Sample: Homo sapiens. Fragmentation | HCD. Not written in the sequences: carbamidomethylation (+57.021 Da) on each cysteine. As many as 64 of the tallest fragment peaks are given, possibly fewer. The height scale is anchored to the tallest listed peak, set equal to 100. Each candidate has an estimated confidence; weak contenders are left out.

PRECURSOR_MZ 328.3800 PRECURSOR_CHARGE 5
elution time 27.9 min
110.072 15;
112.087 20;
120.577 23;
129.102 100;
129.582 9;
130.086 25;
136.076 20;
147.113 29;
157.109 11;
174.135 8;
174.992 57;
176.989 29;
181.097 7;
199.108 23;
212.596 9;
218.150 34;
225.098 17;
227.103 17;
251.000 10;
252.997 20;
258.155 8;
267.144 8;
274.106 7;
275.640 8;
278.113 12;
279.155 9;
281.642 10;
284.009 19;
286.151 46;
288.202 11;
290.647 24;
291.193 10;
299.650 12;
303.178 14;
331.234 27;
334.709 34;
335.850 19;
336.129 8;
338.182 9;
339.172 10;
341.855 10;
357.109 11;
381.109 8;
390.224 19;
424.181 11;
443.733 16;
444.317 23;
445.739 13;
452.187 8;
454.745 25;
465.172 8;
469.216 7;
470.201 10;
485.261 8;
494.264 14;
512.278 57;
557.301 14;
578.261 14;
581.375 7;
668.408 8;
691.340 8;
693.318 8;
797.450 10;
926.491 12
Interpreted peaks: 147.113 [y1 +K], 218.150 [y2 +A], 331.234 [y3 +L], 444.317 [y4 +L], 581.375 [y5 +H], 291.193 [y5++], 668.408 [y6 +S], 334.709 [y6++], 797.450 [y7 +E], 926.491 [y8 +E], 512.278 [y9++ +P], 341.855 [y9+++], 286.151 [b2 +RE], 129.102 [y1-H2O], 130.086 [y1-NH3], 390.224 [y7-H2O++], 454.745 [y8-H2O++], 469.216 [b4-H2O], 470.201 [b4-NH3], 299.650 [b5-NH3++], 258.155 [a2], 338.182 [SHL internal], 693.318 [PEESHL internal], 110.072 [H immonium], 112.087 [R-NH3 immonium]
Potential peptides:
- RENSKPEESHLLAK: 0.90
Calculated monoisotopic mass: 1636.8533 Da; Error: +6.3 ppm; Explained intensity: 51%; Protein's organism: Homo sapiens; Observed mass: 1636.864 Da; Residues whose order the peaks leave open: R1-E2, N3-K5